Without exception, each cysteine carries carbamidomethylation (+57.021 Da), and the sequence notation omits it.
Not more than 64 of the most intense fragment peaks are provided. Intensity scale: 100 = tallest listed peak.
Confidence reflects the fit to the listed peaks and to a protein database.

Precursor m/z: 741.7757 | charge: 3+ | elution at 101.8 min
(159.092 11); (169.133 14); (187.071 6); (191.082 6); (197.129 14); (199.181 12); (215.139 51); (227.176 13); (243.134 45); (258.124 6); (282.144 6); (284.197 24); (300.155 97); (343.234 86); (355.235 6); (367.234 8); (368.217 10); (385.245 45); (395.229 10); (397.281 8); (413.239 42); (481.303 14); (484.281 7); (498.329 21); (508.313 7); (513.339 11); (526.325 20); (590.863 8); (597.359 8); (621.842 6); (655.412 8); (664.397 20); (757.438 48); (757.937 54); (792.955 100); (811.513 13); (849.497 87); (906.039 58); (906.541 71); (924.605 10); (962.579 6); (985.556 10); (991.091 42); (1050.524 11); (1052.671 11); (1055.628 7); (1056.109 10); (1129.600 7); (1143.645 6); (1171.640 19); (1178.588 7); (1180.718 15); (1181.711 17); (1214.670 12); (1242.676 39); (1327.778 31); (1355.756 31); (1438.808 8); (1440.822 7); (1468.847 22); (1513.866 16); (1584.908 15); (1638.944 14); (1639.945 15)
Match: LEGLLIAWFQQIRAAGLPVK, 0.99
Molecular formula: C106H171N27O25
Calculated mass: 2222.2939 Da
Cleavages seen: 15 of 19
Source protein: Major centromere autoantigen B (CENPB, P07199)
Position in protein: 77-96
Taxon: Homo sapiens
Observed mass: 2222.305 Da
Fragment matches: 159.092: immonium W, 169.133: int(PV-CO), 187.071: int(EG), 197.129: int(PV), 199.181: int(LL-CO), 215.139: a2, 227.176: int(LL), 243.134: b2, 258.124: int(AW), 282.144: b3-H2O, 284.197: int(GLL), 300.155: b3, 343.234: y3, 367.234: int(GLPV), 385.245: a4, 395.229: b4-H2O, 397.281: int(GLLI), 413.239: b4, 498.329: a5, 508.313: b5-H2O, 513.339: y5, 526.325: b5, 590.863: y11++, 655.412: y7, 664.397: y12++, 757.438: y13++, 757.937: y13++ 13C, 792.955: y14++, 811.513: y8, 849.497: y15++, 906.039: y16++, 906.541: y16++ 13C, 924.605: y9, 962.579: y17++, 991.091: y18++, 1052.671: y10, 1171.640: b10, 1180.718: y11, 1327.778: y12, 1513.866: y13, 1584.908: y14, 1639.945: b14

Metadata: The biological source of the sample is Homo sapiens. Conditions of this sample: strain: U2OS; treatment: untreated; time: 0 h; extract: His10-SUMO-2 conjugate purification (denaturing). For digestion, trypsin was used. Dissociation method: HCD.